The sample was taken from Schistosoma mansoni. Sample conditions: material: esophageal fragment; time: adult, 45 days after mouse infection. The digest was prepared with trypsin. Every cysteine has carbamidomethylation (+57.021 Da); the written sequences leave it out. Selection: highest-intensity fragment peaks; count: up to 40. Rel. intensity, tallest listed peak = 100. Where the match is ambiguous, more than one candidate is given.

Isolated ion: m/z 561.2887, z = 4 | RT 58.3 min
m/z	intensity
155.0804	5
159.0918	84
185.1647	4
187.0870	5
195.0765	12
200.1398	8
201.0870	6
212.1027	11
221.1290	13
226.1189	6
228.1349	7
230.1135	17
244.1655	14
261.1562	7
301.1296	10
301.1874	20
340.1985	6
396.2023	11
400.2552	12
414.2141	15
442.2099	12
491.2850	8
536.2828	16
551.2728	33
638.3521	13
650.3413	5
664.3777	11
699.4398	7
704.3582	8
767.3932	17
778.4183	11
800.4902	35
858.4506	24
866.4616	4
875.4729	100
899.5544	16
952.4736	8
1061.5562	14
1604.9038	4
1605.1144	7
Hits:
1. TQTFKDFAELWPNKFQNK, 90%
Mods: none
Molecular formula: C105H152N26O29
Monoisotopic mass: 2241.1219 Da
Share of listed intensity explained: 49%
Bond coverage: 7 of 17
Source protein: Alpha-1,4 glucan phosphorylase (A0A3Q0KNL7)
Neutral mass: 2241.126 Da
Fragment annotation:
875.4729 → y7
159.0918 → W immonium
858.4506 → y7-NH3
230.1135 → b2
536.2828 → y4
1061.5562 → y8
778.4183 → y6
664.3777 → y5
212.1027 → b2-H2O
261.1562 → y2
201.0870 → internal AE
340.1985 → internal PNK
Probable second peptide in the scan: HYIHVLNLNTHVTSLVVGPK/4 at m/z 561.07, with y2 244.1655, b2 301.1296, y3 301.1874, y4 400.2552, b3 414.2141, b4 551.2728, b5 650.3413, y7 699.4398, y8 800.4902, y9 899.5544